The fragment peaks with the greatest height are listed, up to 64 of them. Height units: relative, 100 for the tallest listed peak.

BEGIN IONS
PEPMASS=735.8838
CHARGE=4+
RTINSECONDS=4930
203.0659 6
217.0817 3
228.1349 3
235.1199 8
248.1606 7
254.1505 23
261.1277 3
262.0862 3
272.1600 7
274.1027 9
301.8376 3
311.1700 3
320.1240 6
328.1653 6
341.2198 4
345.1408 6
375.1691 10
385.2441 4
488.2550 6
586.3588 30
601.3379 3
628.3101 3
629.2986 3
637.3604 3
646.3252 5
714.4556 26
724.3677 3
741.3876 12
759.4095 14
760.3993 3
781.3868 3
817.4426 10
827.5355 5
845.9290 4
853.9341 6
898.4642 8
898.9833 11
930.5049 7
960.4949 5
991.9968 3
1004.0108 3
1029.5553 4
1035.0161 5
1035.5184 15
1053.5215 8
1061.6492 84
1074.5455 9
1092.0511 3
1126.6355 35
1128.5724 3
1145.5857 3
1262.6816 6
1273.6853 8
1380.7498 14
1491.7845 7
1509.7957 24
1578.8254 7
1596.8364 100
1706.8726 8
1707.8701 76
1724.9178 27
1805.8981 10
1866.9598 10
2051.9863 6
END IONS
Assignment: GTIIM(ox)NLLSDAAQSETW(diox)PHIKPQITK
Match confidence: 0.90
Runners-up: none found
Elemental formula: C129H210N34O42S | Monoisotopic mass: 2939.5063 Da | Error: -0.1 ppm | Bonds covered: 16 of 25 | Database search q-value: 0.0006 | Taxon: Sordaria macrospora | Order not shown by the fragments: G1-I3, M5-N6, S9-D10, T16-W17, P18-H19, P22-I24, T25-K26
Annotation: 248.1606 -> y2, 586.3588 -> y5, 714.4556 -> y6, 827.5355 -> y7, 1061.6492 -> y9, 1380.7498 -> y11, 1509.7957 -> y12, 1596.8364 -> y13, 1724.9178 -> y14, 898.4642 -> y15^2+, 1866.9598 -> y16, 1035.0161 -> y18^2+, 272.1600 -> b3, 385.2441 -> b4, 646.3252 -> b6, 759.4095 -> b7, 1074.5455 -> b10, 1145.5857 -> b11, 1262.6816 -> y10-17, 1491.7845 -> y12-18, 1578.8254 -> y13-18, 1706.8726 -> y14-18, 1707.8701 -> y14-17, 853.9341 -> y14-18^2+, 2051.9863 -> y18-17, 254.1505 -> b3-18, 628.3101 -> b6-18, 629.2986 -> b6-17, 741.3876 -> b7-18, 1128.5724 -> b11-17, 203.0659 -> internal-SD, 217.0817 -> internal-SE, 228.1349 -> internal-NL, 235.1199 -> internal-PH, 261.1277 -> internal-IM(ox), 262.0862 -> internal-M(ox)N, 274.1027 -> internal-SDA, 320.1240 -> internal-TW(diox), 341.2198 -> internal-NLL, 345.1408 -> internal-QSE, 375.1691 -> internal-IM(ox)N, 488.2550 -> internal-IIM(ox)N

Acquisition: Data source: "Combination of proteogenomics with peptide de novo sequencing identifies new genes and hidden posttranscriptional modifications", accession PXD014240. The sample was sourced from Sordaria macrospora. Sample conditions: strain: R19027 (wild type); genotype: wild type; genome: PRJNA391581; material: mycelium; time: 7 days; medium: BMM liquid medium; method: trypsin digestion, pH 8. Proteolysis was carried out with trypsin.